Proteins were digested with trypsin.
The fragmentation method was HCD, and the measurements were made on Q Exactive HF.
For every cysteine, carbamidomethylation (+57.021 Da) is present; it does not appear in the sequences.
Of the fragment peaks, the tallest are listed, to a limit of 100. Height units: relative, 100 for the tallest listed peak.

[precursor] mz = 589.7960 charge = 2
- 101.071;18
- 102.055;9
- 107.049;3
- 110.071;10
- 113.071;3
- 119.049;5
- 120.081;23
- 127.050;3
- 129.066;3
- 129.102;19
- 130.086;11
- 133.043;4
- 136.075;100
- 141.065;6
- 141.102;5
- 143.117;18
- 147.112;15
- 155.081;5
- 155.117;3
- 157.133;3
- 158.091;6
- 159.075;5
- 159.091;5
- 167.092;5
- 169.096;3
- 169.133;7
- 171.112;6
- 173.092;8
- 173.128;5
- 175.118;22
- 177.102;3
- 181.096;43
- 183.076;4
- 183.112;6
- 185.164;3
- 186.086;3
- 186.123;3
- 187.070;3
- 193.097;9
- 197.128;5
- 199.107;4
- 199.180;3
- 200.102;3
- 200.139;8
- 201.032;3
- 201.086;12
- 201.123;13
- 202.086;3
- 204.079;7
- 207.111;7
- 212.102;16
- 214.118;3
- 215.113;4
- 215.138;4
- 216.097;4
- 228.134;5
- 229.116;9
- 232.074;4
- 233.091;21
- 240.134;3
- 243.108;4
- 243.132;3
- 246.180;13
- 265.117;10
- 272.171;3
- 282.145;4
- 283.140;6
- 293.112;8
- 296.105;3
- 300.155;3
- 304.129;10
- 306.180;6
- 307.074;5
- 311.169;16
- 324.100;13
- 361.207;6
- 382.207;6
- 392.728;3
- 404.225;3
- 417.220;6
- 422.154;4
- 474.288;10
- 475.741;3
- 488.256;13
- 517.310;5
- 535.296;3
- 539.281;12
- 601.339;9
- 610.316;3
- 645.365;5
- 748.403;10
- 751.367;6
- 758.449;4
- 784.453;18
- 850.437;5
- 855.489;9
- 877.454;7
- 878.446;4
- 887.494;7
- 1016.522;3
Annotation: y1 +K at 147.112, y2 +V at 246.180, y3 +D at 361.207, y4 +I at 474.288, y7 +PNV at 784.453, y7^2 at 392.728, y8 +A at 855.489, b2 +YC at 324.100, y1-H2O at 129.102, y1-NH3 at 130.086, a2 at 296.105, internal-APN at 283.140, internal-PNV at 311.169, internal-APNV at 382.207, internal-PNVID at 539.281, immonium C(cam) at 133.043, immonium Y at 136.075
Suggested sequence: YCAPNVIDVK (99%)
Calculated monoisotopic mass: 1177.5801 Da
Mass error: -2.3 ppm
Bonds covered: 6 of 9
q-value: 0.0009
Order taken from the database: Y1-C2, P4-V6
Probable co-eluting peptide: YEELQITAGR [z=2] - y1 at 175.118, b2 at 293.112, y4 at 404.225, b3 at 422.154, y5 at 517.310, y6 at 645.365, y7 at 758.449, y8 at 887.494